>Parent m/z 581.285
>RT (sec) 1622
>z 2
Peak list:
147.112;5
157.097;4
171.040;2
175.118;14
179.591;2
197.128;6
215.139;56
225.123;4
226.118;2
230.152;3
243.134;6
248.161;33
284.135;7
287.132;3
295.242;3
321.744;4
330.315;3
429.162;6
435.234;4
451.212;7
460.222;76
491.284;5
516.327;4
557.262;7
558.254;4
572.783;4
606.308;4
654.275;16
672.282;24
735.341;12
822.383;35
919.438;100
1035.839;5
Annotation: {"147.112": "y1 +K", "248.161": "y2 +T", "491.284": "y4 +KD", "606.308": "y5 +D", "822.383": "y7 +SE", "919.438": "y8 +P", "460.222": "y8++", "243.134": "b2 +EI", "230.152": "y2-H2O", "451.212": "y8-H2O++", "225.123": "b2-H2O", "215.139": "a2", "429.162": "int PSED", "672.282": "int PSEDKD"}
Peptide call: EIPSEDKDTK
Conf.: near certain, 99%
Elemental formula: C48H80N12O21
Theoretical neutral mass: 1160.5561 Da
Share of listed intensity explained: 78%
Cleavages seen: 6 of 9

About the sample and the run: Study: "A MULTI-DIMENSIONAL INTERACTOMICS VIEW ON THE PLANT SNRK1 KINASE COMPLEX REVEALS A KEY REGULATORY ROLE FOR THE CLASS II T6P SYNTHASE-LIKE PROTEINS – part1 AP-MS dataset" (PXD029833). The sample was taken from Arabidopsis thaliana. The enzyme used for digestion was trypsin.